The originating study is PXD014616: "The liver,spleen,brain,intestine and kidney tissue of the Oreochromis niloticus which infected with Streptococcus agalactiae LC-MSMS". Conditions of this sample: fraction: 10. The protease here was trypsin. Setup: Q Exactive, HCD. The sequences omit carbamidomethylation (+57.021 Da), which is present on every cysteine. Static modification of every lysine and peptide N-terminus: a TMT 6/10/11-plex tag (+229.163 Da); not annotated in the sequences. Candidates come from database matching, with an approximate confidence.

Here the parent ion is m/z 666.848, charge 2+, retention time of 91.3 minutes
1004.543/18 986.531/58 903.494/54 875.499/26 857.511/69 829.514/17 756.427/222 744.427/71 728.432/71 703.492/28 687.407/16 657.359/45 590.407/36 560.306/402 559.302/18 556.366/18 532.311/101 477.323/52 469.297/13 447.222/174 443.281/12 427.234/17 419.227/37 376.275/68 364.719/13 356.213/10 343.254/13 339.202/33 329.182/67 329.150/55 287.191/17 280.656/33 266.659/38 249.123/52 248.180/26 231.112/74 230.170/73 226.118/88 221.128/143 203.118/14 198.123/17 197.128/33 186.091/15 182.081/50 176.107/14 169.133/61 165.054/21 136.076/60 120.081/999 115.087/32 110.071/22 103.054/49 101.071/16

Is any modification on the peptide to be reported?
Nope.

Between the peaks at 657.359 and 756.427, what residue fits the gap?
The separation is 99.068, consistent with valine (V) at residue mass 99.068.

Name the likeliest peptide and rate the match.
  GCLPVFTFY | near certain, 99%

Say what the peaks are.
y1 182.08; y2 329.15; b1 287.19; b2 447.22; b3 560.31; b4 657.36; b5 756.43; b6 903.49; b7 1004.54; b7-H2O 986.53; a2 419.23; a3 532.31; a5 728.43; a6 875.50; int(PV-CO) 169.13; int(PV) 197.13; int(FT-CO) 221.13; int(FT-H2O) 231.11; int(FT) 249.12; Imm-F 120.08; Imm-Y 136.08; intact tag 230.17